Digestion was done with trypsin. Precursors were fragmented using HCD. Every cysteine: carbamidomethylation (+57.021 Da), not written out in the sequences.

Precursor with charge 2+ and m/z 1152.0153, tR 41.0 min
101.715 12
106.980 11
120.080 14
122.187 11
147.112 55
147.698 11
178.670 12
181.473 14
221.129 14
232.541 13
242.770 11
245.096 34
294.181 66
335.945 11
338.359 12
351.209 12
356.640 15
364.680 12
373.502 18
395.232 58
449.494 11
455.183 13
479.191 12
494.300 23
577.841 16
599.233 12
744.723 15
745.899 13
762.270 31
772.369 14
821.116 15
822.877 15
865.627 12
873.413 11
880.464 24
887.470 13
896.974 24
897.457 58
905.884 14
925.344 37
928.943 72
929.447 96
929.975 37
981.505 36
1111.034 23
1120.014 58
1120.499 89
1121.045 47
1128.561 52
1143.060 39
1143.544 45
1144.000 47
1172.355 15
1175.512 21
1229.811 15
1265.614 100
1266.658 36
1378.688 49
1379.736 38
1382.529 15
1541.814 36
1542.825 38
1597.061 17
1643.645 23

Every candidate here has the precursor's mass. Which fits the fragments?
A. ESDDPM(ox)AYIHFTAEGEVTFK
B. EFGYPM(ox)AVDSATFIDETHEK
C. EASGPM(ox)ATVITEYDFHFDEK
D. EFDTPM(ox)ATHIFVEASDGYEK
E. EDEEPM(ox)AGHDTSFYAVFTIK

The answer is A. Matched b and y ion counts: 10 for A, 1 for B, 1 for C, 1 for D and 1 for E.

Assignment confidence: almost certain
Peaks accounted for: 120.080 [imm. F], 147.112 [y1], 294.181 [y2], 395.232 [y3], 494.300 [y4], 762.270 [b7], 928.943 [y16^2+], 929.447 [y16^2+ iso1], 981.505 [y9], 1120.014 [parent-CH4SO^2+], 1128.561 [y10], 1265.614 [y11], 1378.688 [y12]